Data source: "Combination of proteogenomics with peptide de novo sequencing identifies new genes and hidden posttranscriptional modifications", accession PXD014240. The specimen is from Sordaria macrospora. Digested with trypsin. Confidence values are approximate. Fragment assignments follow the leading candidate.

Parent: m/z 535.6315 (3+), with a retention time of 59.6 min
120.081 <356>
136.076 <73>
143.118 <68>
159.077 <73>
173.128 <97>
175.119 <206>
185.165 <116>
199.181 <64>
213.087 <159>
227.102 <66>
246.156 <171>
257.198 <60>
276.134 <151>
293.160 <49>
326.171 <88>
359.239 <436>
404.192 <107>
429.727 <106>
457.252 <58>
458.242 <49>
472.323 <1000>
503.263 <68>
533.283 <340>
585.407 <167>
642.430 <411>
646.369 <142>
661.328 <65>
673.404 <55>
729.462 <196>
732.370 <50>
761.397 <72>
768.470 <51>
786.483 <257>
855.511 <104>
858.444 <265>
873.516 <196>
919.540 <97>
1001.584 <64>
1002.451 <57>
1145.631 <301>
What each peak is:
175.119 → y1 +R
246.156 → y2 +A
359.239 → y3 +I
472.323 → y4 +L
585.407 → y5 +I
642.430 → y6 +G
729.462 → y7 +S
786.483 → y8 +G
873.516 → y9 +S
1001.584 → y11 +GA
276.134 → b3 +AGF
404.192 → b4 +Q
503.263 → b5 +V
661.328 → b7 +TG
732.370 → b8 +A
768.470 → y8-H2O
855.511 → y9-H2O
1002.451 → b12-H2O
159.077 → int(TG)
120.081 → Imm-F
Candidates:
1) AGFQVTGASGSGILIAR (0.99)
PTMs: none; Precursor error: +2.8 ppm; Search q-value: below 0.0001; Protein: Ysc84 actin-binding domain-containing protein (SMACR_08560, A0A8S9A4L9); Precursor neutral mass: 1603.873 Da; Stretches of unproven order: A1-F3